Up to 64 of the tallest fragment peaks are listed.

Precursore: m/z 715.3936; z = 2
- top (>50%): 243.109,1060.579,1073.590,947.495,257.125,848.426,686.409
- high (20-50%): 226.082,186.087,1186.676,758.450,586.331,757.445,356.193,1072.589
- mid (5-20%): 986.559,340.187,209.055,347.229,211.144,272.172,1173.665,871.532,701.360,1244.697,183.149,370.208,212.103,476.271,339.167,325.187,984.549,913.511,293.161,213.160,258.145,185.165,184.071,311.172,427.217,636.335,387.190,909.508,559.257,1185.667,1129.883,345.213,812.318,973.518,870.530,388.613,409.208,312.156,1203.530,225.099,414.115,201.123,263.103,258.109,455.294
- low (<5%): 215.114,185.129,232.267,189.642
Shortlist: {"GQAIIVFDSVQPR": 0.99}
Elemental formula: C64H104N18O19
Theoretical neutral mass: 1428.7725 Da
Explained intensity: 34%
Bonds covered: 8 of 12
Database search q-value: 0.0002
Taxon: Chlorobaculum tepidum
Stretches of unproven order: G1-Q2, S9-Q11, P12-R13
Marked peaks:
186.087: b2
257.125: b3
272.172: y2
325.187: internal VQP
370.208: b4
586.331: y5
701.360: y6
848.426: y7
947.495: y8
1060.579: y9
1173.665: y10
1244.697: y11
Looks chimeric with: NQISDIAPLESLK, charge 2, m/z 714.39; its peaks: b2 243.109, y3 347.229, b3 356.193, y4 476.271, y6 686.409, y7 757.445, y8 870.530, y10 1072.589, y11 1185.667

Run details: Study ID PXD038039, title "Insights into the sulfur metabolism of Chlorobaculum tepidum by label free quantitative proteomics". Organism: Chlorobaculum tepidum TLS. Recorded for this sample: material: extracellular sulfur globules; time: 20 hours post incubation. Proteolysis was carried out with trypsin. These are HCD spectra.